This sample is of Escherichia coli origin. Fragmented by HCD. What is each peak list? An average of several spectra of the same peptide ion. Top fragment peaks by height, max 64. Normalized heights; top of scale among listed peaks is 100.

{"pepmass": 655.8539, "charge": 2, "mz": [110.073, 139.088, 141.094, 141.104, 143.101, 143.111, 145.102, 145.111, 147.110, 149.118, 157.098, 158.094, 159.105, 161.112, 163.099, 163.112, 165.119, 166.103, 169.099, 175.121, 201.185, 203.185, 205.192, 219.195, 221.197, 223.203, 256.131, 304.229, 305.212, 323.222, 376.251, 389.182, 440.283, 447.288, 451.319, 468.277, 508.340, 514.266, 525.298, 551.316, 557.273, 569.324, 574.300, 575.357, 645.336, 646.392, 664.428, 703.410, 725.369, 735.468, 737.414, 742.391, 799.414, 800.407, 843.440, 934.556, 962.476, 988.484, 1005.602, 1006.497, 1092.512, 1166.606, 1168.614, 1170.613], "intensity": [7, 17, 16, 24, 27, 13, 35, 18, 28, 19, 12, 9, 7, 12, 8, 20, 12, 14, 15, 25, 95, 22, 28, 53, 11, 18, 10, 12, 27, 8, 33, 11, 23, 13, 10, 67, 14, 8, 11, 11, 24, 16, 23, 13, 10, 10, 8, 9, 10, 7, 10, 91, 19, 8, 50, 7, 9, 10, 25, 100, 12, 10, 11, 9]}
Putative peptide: [+304.2054]-YTPAPASGSR
Certainty: 0.99
Elemental formula: C50[13C]7H91N16[15N]O18 | Calculated monoisotopic mass: 1309.6933 Da | Taxon: Escherichia coli | Stretches of unproven order: P5-S9
Assignments: y1-NH3 = 158.094, y1 = 175.121, internal PAS = 256.131, cleaved tag = 305.212, y4-NH3 = 389.182, a1 = 440.283, b1 = 468.277, b2-H2O = 551.316, y6-NH3 = 557.273, b2 = 569.324, y6 = 574.300, y7 = 645.336, y8-NH3 = 725.369, b4 = 737.414, y8 = 742.391, y9 = 843.440